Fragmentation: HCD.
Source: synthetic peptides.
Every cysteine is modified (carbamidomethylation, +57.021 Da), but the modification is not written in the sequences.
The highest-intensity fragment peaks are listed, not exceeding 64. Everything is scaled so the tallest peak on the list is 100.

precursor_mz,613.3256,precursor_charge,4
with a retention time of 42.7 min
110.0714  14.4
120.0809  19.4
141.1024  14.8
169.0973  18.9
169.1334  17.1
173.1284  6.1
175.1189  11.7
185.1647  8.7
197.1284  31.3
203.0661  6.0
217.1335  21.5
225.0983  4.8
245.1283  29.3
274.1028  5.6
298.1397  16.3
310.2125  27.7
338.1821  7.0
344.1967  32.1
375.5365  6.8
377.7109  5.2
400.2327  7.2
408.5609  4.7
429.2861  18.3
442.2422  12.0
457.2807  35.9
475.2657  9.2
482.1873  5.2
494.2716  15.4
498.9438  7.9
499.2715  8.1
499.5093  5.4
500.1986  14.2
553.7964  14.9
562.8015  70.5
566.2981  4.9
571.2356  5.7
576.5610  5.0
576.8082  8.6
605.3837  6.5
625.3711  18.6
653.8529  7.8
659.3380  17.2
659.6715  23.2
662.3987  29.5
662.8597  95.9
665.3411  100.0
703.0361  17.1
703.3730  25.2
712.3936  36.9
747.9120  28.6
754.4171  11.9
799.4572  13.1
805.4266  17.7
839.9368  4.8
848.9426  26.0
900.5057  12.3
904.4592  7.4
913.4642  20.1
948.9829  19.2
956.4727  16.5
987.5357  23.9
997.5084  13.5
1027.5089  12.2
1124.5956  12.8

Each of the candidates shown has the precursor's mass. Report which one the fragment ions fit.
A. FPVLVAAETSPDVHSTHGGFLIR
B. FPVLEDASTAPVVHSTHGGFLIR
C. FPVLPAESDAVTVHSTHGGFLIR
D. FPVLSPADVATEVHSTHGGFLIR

Candidate C, FPVLPAESDAVTVHSTHGGFLIR. Count of matched b and y ions: 18 for A, 18 for B, 32 for C and 19 for D.

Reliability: 85%
Not ruled out: PFVLPAESDAVTVHSTHGGFLIR (confidence 10%)
Peaks accounted for, assuming the first: H immonium at 110.0714 | F immonium at 120.0809 | PA-CO internal at 141.1024 | PA internal at 169.0973 | PV-CO internal at 169.1334 | y1 at 175.1189 | PV internal at 197.1284 | SD internal at 203.0661 | a2 at 217.1335 | HS internal at 225.0983 | b2 at 245.1283 | SDA internal at 274.1028 | PAE internal at 298.1397 | PVL internal at 310.2125 | TVH internal at 338.1821 | b3 at 344.1967 | y10(3+) at 375.5365 | y7(2+) at 400.2327 | y11(3+) at 408.5609 | a4 at 429.2861 | y12(3+) at 442.2422 | b4 at 457.2807 | y13(3+) at 475.2657 | y9(2+) at 494.2716 | y14(3+) at 498.9438 | PAESD internal at 500.1986 | y10-H2O(2+) at 553.7964 | y10(2+) at 562.8015 | y16(3+) at 566.2981 | PAESDA internal at 571.2356 | y22(4+) at 576.5610 | y22(4+) 13C at 576.8082 | b6 at 625.3711 | y12-H2O(2+) at 653.8529 | y6 at 662.3987 | y12(2+) at 662.8597 | y19(3+) at 665.3411 | y20(3+) at 703.0361 | y20(3+) 13C at 703.3730 | y13(2+) at 712.3936 | y14(2+) at 747.9120 | b7 at 754.4171 | y7 at 799.4572 | y15(2+) at 805.4266 | y16-H2O(2+) at 839.9368 | y16(2+) at 848.9426 | y8 at 900.5057 | y17-H2O(2+) at 904.4592 | y17(2+) at 913.4642 | y18(2+) at 948.9829 | b9 at 956.4727 | y9 at 987.5357 | y19(2+) at 997.5084 | b10 at 1027.5089 | y10 at 1124.5956